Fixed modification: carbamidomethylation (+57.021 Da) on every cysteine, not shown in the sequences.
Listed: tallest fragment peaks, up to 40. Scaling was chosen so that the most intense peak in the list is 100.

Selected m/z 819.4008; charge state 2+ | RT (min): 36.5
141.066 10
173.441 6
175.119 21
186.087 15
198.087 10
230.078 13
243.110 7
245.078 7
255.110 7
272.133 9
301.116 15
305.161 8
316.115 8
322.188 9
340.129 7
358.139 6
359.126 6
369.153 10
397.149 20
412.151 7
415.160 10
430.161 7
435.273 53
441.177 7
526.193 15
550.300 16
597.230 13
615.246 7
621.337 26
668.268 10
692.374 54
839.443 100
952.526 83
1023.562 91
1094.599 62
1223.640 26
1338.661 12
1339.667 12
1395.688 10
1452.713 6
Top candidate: GGAGGDEAALFAADLFR - near certain
Modifications: none
Molecular formula: C72H108N20O24
Error: +1.5 ppm
Observed mass: 1636.787 Da
Assigned peaks: y1 = 175.119 | b3 = 186.087 | internal GGD = 230.078 | b4 = 243.110 | internal DE = 245.078 | internal AGGD = 301.116 | y2-NH3 = 305.161 | internal DEA = 316.115 | y2 = 322.188 | b6-H2O = 397.149 | b6 = 415.160 | y3 = 435.273 | b7-H2O = 526.193 | y4 = 550.300 | b8-H2O = 597.230 | b8 = 615.246 | y5 = 621.337 | b9-H2O = 668.268 | y6 = 692.374 | y7 = 839.443 | y8 = 952.526 | y9 = 1023.562 | y10 = 1094.599 | y11 = 1223.640 | y12 = 1338.661 | y12 iso1 = 1339.667 | y13 = 1395.688 | y14 = 1452.713

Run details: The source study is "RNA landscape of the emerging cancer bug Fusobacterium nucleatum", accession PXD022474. The biological material was derived from Fusobacterium nucleatum subsp. nucleatum ATCC 23726. The study maps the RNA landscape of Fusobacterium nucleatum and tests the regulatory sRNA FoxI by proteomics. Total protein or outer membrane fractions were analysed from bacteria carrying an empty vector, a FoxI overexpression plasmid, or a plasmid expressing the mutant FoxI-3C, with a gel region of interest analysed. Sample conditions: strain: ATCC 23726. Protein digestion was performed with trypsin. Instrument: Orbitrap Fusion; fragmentation: HCD.